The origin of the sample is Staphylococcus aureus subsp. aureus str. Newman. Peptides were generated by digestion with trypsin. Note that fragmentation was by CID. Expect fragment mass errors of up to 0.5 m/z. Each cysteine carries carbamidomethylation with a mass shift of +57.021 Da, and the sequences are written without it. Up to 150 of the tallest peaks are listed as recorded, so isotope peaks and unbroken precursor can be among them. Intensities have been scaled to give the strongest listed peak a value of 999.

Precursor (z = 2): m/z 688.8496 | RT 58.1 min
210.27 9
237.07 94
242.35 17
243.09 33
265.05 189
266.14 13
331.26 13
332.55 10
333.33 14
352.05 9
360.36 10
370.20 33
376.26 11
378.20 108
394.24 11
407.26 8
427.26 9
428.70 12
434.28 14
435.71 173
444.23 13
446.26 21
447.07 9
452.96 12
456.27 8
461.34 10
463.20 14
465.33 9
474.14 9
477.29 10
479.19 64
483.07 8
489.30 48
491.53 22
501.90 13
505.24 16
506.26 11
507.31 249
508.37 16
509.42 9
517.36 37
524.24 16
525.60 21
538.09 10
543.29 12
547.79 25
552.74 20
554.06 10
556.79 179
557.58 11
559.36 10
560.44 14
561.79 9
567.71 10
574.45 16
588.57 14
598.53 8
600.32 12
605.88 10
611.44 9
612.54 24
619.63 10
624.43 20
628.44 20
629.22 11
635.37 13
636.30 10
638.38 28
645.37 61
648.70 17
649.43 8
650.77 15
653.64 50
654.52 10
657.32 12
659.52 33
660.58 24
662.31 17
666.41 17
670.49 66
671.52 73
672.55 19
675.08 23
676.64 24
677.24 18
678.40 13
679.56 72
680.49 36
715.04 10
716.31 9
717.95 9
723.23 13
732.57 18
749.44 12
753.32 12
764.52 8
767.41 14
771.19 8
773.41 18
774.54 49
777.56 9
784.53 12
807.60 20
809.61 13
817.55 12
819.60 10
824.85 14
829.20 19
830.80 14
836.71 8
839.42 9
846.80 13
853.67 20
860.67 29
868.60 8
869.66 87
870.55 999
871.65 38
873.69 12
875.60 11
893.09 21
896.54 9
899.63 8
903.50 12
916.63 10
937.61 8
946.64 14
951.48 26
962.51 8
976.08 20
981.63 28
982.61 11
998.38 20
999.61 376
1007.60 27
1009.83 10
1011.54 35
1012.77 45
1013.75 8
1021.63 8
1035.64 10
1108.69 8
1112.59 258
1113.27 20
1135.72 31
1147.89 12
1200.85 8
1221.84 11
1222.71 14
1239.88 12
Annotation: 370.20 y3, 517.36 y4, 645.37 y5, 870.55 y7, 435.71 y7^2+, 999.61 y8, 1112.59 y9, 556.79 y9^2+, 638.38 y10^2+, 265.05 b2, 378.20 b3, 507.31 b4, 1007.60 b8, 1135.72 b9, 981.63 y8-H2O, 489.30 b4-H2O, 237.07 a2, 479.19 a4, 508.37 b4 isotope, 871.65 y7 isotope, 982.61 y8-H2O isotope
Top candidate: TYIEPQQFQSK(+8)
Estimated probability: 99%
Monoisotopic mass: 1375.6863 Da; Protein match: Ribonuclease BN (NWMN_1821, A0A0H3K978); Organism: Staphylococcus aureus; Measured neutral mass: 1375.685 Da